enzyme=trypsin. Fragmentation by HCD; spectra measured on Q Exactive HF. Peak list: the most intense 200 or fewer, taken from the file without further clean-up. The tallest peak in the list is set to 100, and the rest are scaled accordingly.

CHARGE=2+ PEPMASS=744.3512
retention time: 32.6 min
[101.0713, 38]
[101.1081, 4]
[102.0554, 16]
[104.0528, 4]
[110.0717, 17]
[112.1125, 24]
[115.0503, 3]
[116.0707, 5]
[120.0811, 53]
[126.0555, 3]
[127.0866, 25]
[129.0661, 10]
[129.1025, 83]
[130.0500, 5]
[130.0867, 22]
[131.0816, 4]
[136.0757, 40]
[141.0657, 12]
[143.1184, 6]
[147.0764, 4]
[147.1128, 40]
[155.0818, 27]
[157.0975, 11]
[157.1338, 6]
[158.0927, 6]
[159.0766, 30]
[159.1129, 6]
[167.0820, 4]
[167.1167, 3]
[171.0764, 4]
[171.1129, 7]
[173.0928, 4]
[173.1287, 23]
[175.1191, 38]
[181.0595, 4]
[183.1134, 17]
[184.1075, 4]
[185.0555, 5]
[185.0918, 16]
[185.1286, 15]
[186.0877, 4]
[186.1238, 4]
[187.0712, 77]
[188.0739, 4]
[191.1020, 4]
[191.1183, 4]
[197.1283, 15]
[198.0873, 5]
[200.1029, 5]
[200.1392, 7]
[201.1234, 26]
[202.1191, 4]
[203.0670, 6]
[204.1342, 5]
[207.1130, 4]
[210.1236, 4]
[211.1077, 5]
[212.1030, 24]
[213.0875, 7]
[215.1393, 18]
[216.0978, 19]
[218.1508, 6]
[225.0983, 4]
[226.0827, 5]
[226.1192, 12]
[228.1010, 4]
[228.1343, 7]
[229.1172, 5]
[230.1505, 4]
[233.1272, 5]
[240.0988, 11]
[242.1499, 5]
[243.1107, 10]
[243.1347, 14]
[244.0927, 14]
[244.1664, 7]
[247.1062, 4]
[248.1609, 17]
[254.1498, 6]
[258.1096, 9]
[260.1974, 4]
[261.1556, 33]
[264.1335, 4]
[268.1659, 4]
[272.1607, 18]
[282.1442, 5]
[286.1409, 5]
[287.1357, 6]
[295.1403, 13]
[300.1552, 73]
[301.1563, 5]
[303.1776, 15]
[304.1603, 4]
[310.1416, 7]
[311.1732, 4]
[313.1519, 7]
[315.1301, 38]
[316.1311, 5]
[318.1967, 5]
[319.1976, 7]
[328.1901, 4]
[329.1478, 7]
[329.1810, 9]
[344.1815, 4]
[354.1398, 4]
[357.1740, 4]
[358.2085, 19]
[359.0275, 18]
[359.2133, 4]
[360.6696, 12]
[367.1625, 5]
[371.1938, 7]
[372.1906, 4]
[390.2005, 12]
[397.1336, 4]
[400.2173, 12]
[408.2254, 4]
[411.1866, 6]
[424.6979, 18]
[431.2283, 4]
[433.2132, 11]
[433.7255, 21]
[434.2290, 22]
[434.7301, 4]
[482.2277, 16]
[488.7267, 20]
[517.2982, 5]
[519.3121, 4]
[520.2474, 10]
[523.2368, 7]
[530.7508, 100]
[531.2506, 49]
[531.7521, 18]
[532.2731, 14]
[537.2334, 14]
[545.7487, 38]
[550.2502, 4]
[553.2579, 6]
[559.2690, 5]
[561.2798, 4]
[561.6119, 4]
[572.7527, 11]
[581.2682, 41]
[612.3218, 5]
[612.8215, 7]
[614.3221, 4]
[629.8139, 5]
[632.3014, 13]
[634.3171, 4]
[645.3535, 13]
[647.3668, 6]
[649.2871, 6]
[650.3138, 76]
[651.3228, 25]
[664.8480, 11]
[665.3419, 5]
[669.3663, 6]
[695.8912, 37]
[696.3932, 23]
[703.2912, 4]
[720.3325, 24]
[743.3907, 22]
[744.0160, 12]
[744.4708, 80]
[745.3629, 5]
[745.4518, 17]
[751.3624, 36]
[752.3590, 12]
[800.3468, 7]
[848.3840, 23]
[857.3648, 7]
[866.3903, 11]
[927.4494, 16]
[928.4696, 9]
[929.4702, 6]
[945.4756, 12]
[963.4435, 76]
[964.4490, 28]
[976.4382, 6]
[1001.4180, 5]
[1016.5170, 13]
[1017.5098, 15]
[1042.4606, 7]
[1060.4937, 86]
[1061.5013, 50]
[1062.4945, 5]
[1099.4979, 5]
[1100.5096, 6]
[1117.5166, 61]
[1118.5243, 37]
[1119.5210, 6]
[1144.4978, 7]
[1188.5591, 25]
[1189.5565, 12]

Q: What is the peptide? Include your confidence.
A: GEIAGPPDTPYEGGK 90%

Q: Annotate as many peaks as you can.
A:
AG-CO internal: 101.0713
imm K: 101.1081
imm E: 102.0554
GG internal: 115.0503
GP-CO internal: 127.0866
AG internal: 129.0661
y1-H2O: 129.1025
y1-NH3: 130.0867
imm Y: 136.0757
y1: 147.1128
GP internal: 155.0818
IA-CO internal: 157.1338
a2: 159.0766
PD-CO internal: 185.0918
IA internal: 185.1286
y2-H2O: 186.1238
b2: 187.0712
b2 isotope: 188.0739
y2: 204.1342
PD internal: 213.0875
EI-CO internal: 215.1393
EGG-H2O internal: 226.0827
AGP internal: 226.1192
IAG internal: 242.1499
EI internal: 243.1347
EGG internal: 244.0927
y3: 261.1556
a3: 272.1607
b3-H2O: 282.1442
b3: 300.1552
b3 isotope: 301.1563
PPD internal: 310.1416
GPPD internal: 367.1625
b4: 371.1938
y4-H2O: 372.1906
y4: 390.2005
PPDT internal: 411.1866
y8-H2O 2+: 424.6979
y9 2+: 482.2277
y10 2+: 530.7508
y10 2+ isotope: 531.2506
y10 2+ 2nd isotope: 531.7521
y5: 553.2579
y6-H2O: 632.3014
y6: 650.3138
y6 isotope: 651.3228
PDTPYE internal: 703.2912
y7: 751.3624
y7 isotope: 752.3590
y8-H2O: 848.3840
y8: 866.3903
y9: 963.4435
y9 isotope: 964.4490
y10: 1060.4937
y10 isotope: 1061.5013
y11-H2O: 1099.4979
y11-H2O isotope: 1100.5096
y11: 1117.5166
y11 isotope: 1118.5243
y11 2nd isotope: 1119.5210
y12: 1188.5591
y12 isotope: 1189.5565

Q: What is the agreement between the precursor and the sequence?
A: Since the calculated m/z is 744.3543, the error works out to -4.1 ppm.

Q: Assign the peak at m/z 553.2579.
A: At m/z 553.2579: y5, corresponding to the last 5 residues (YEGGK), charge 1+.

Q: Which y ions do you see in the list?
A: y1, y2, y3, y4, y5, y6, y7, y8, y9, y10, y11 and y12.